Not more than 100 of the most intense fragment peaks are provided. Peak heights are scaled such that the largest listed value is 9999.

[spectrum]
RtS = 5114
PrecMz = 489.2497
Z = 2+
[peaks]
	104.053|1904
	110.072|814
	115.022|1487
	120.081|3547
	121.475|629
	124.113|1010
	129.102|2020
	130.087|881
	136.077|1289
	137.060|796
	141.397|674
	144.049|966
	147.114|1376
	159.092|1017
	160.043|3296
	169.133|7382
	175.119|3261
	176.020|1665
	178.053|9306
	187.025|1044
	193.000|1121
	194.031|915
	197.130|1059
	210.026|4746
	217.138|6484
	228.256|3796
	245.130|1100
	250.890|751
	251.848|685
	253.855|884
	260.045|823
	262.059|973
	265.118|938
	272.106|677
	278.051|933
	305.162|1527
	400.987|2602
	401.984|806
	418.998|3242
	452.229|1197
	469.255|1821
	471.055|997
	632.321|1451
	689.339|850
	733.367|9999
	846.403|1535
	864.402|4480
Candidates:
* IMTYFFR (98%)
Formula: C48H68N10O10S | Measured neutral mass: 976.485 Da | Order not fixed by the main ion series: none
Peak identities: imm M (104.053); imm F (120.081); imm Y (136.077); y1 (175.119); a2 (217.138); b2 (245.130); y2-NH3 (305.162); y3-NH3 (452.229); y3 (469.255); y4 (632.321); y5 (733.367); y6-H2O (846.403); y6 (864.402)

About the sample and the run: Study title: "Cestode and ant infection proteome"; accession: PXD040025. The origin of the sample is Temnothorax nylanderi. Cleaved with trypsin. Setup: Q Exactive HF, HCD.